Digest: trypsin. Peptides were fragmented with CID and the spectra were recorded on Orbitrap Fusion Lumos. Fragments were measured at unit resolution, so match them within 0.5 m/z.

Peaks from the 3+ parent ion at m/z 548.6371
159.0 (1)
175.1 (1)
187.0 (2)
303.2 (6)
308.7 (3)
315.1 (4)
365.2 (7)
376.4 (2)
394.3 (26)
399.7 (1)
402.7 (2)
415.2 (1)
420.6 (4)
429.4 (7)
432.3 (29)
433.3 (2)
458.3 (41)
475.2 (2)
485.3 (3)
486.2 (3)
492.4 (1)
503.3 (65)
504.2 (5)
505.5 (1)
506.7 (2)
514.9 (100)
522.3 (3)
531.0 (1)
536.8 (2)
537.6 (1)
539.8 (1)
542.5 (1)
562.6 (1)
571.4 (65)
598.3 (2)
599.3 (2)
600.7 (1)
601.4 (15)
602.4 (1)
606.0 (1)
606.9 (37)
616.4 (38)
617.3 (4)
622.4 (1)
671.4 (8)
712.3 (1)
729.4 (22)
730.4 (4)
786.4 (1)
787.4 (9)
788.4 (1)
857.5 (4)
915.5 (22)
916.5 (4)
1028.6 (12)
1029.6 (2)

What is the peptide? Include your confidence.
(+229.16)-EELWQLLAEQR, secure

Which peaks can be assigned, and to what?
y2+ (303.2) | y5++ (308.7) | y6++ (365.2) | b4++ (394.3) | y7++ (429.4) | y3+ (432.3) | y3+ isotope (433.3) | b5++ (458.3) | y4-H2O+ (485.3) | y4+ (503.3) | y4+ isotope (504.2) | b6++ (514.9) | y8++ (522.3) | b7++ (571.4) | b3+ (601.4) | b3+ isotope (602.4) | b8++ (606.9) | y5+ (616.4) | y5+ isotope (617.3) | b9++ (671.4) | y6+ (729.4) | y6+ isotope (730.4) | b4+ (787.4) | b4+ isotope (788.4) | y7+ (857.5) | b5+ (915.5) | b5+ isotope (916.5) | b6+ (1028.6) | b6+ isotope (1029.6)

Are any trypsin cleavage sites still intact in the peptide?
None.

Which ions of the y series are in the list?
y2, y3, y4, y5, y6, y7 and y8.

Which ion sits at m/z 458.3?
Ion b5++ is the peak at m/z 458.3: the first 5 residues (EELWQ), charge 2+.

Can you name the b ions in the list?
b3, b4, b5, b6, b7, b8 and b9.